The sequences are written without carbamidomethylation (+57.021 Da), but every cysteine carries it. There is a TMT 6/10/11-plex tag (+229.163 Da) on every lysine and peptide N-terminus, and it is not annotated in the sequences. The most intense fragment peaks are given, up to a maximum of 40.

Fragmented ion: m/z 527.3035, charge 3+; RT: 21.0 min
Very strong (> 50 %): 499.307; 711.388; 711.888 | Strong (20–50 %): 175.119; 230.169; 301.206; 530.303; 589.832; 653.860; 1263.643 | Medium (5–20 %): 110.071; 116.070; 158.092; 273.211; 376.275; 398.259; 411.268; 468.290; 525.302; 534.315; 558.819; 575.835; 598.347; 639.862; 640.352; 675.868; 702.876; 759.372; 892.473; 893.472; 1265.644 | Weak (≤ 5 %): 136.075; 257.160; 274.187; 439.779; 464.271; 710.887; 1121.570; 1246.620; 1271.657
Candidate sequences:
  AYKGGDQQVR (99%)
Molecular formula: C63[13C]8H116N18[15N]2O20 | Precursor mass error: +0.2 ppm | Backbone bonds with an ion: 9 of 9 | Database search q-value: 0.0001 | Observed mass: 1578.889 Da
Assigned peaks: {"immonium Y": 136.075, "y1-NH3": 158.092, "y1": 175.119, "cleaved tag": 230.169, "y2-NH3": 257.160, "a1": 273.211, "y2": 274.187, "b1": 301.206, "b3 2+": 411.268, "b4 2+": 439.779, "b2": 464.271, "b5 2+": 468.290, "y4": 530.303, "y8 2+": 558.819, "b7 2+": 589.832, "y9 2+": 640.352, "b8 2+": 653.860, "y7": 759.372}

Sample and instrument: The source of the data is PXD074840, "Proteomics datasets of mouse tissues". Organism(s): Mus musculus. Digestion: trypsin. Instrument = Orbitrap Exploris 240; fragmentation = HCD.